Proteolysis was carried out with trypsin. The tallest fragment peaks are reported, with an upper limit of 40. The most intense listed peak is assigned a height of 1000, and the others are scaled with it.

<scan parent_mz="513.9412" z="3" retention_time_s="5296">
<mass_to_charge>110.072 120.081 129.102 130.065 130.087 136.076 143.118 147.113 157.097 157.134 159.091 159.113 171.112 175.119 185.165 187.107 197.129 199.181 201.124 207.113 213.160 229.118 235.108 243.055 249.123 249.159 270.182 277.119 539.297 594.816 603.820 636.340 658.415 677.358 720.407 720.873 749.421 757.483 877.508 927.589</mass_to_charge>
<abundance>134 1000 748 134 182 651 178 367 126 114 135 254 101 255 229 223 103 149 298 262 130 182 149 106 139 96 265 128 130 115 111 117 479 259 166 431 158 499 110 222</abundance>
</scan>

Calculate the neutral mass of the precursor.
1538.802 Da [(m/z − 1.00728) × 3].

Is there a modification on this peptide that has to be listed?
No, there is none to report.

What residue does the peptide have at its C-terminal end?
Lysine (K).

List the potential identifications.
  VSFEAEKLVENFK - 99%

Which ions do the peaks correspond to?
y1 = 147.11, y5 = 636.34, y6 = 749.42, y7 = 877.51, y9²⁺ = 539.30, y10²⁺ = 603.82, y11²⁺ = 677.36, y12²⁺ = 720.87, b2 = 187.11, y1-H2O = 129.10, y1-NH3 = 130.09, y10-H2O²⁺ = 594.82, a2 = 159.11, Imm-F = 120.08

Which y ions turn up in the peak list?
y1, y5, y6, y7, y9, y10, y11 and y12.

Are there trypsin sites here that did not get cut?
n = 1; after K7.

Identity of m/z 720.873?
Ion: y12²⁺. m/z: 720.873. Corresponds to the last 12 residues (SFEAEKLVENFK), charge 2+.